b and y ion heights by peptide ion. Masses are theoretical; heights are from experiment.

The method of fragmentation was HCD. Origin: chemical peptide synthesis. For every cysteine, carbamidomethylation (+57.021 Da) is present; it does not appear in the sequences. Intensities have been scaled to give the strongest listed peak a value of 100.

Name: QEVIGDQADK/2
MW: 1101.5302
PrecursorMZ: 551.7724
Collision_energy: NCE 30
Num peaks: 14
147.113 7 y1
258.108 16 b2
262.140 9 y2
333.177 6 y3
357.177 11 b3
373.688 9 y7++
423.222 2 y8++
461.235 12 y4
576.262 7 y5
633.284 100 y6
746.368 50 y7
845.436 35 y8
956.432 2 b9
974.479 4 y9

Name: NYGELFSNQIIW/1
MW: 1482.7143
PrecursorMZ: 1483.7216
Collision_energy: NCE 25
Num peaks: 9
278.114 5 b2
464.178 10 b4
577.262 11 b5
724.330 15 b6
811.362 13 b7
925.405 14 b8
1053.464 64 b9
1166.548 100 b10
1279.632 68 b11

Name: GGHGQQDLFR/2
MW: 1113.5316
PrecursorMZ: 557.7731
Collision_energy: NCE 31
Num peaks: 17
175.119 13 y1
252.109 33 b3
309.131 12 b4
322.187 6 y2
435.271 21 y3
437.189 6 b5
500.752 75 y8++
529.262 6 y9++
550.298 8 y4
565.248 3 b6
678.357 16 y5
680.275 7 b7
793.359 4 b8
806.416 18 y6
863.437 100 y7
940.427 2 b9
1000.496 1 y8

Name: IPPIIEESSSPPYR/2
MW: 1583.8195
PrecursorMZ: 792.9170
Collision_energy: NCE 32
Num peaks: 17
175.119 3 y1
211.144 15 b2
308.197 8 b3
421.281 6 b4
532.288 13 y4
534.365 2 b5
619.320 3 y5
687.849 7 y12++
706.352 3 y6
736.375 100 y13++
792.450 3 b7
793.384 8 y7
922.427 9 y8
1051.469 15 y9
1164.553 16 y10
1277.637 5 y11
1374.690 49 y12

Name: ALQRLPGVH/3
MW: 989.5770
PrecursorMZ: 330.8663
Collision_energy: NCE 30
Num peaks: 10
156.077 100 y1
185.128 8 b2
205.113 2 y4++
235.148 4 b4++
255.145 6 y2
312.167 7 y3
403.735 18 y7++
409.219 14 y4
460.277 6 y8++
469.288 6 b4

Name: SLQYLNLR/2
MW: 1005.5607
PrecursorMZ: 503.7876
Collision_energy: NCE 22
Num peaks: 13
175.119 7 y1
201.123 75 b2
258.169 2 y4++
288.203 10 y2
329.182 42 b3
402.246 34 y3
403.730 92 y6++
460.272 9 y7++
492.245 11 b4
515.330 41 y4
605.329 3 b5
678.393 100 y5
806.452 87 y6

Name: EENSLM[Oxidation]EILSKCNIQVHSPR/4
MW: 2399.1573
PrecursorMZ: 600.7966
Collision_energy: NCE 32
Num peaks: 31
175.119 17 y1
248.635 25 y4++
259.092 27 b2
272.172 19 y2
298.169 13 y5++
359.204 57 y3
413.552 6 y10+++
418.741 8 y7++
442.563 21 y11+++
475.762 10 y8++
480.258 37 y12+++
496.263 85 y4
517.952 19 y13+++
555.777 36 y9++
560.966 36 y14+++
595.331 77 y5
609.978 85 y15+++
619.825 26 y10++
647.673 31 y16+++
663.341 85 y11++
676.684 18 y17+++
714.698 14 y18+++
719.883 100 y12++
723.390 50 y6
776.425 55 y13++
836.474 11 y7
840.946 58 y14++
914.464 28 y15++
950.517 11 y8
971.006 7 y16++
1110.547 15 y9

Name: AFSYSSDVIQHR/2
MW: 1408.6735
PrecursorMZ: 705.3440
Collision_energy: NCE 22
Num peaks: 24
175.119 10 y1
219.113 24 b2
306.145 22 b3
312.178 18 y2
427.728 1 y7++
440.236 24 y3
469.208 2 b4
471.244 10 y8++
552.775 28 y9++
553.320 21 y4
556.240 6 b5
596.291 100 y10++
652.389 16 y5
669.826 18 y11++
758.299 8 b7
767.416 16 y6
854.448 36 y7
857.368 7 b8
941.480 57 y8
970.452 5 b9
1098.510 1 b10
1104.543 20 y9
1191.575 35 y10
1235.569 5 b11

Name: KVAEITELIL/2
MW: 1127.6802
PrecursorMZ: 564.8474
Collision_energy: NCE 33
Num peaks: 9
132.102 20 y1
245.186 17 y2
428.250 4 b4
442.758 2 b8++
541.334 14 b5
642.382 7 b6
771.425 84 b7
884.509 100 b8
997.593 12 b9

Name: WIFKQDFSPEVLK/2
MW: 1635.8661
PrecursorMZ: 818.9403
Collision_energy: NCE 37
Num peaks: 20
147.113 57 y1
260.197 65 y2
300.171 73 b2
359.265 30 y3
447.239 9 b3
488.308 3 y4
585.361 100 y5
595.824 12 y10++
669.359 3 y11++
672.393 35 y6
703.393 13 b5
818.420 19 b6
819.461 90 y7
934.488 39 y8
965.488 7 b7
1052.520 15 b8
1062.547 39 y9
1190.642 20 y10
1278.615 10 b10
1337.710 25 y11

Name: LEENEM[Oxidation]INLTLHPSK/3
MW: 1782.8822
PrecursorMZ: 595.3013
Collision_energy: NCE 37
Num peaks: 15
147.113 14 y1
234.145 23 y2
243.134 38 b2
331.198 100 y3
372.177 7 b3
468.257 23 y4
486.219 3 b4
581.341 11 y5
615.262 14 b5
682.388 32 y6
762.297 8 b6
795.472 21 y7
909.515 27 y8
1022.599 14 y9
1169.635 2 y10

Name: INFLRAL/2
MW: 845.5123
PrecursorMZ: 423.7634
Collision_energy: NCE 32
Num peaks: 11
132.102 8 y1
203.139 3 y2
228.134 18 b2
310.200 1 y5++
359.240 17 y3
375.203 3 b3
472.324 29 y4
488.287 2 b4
619.393 83 y5
644.388 2 b5
733.436 100 y6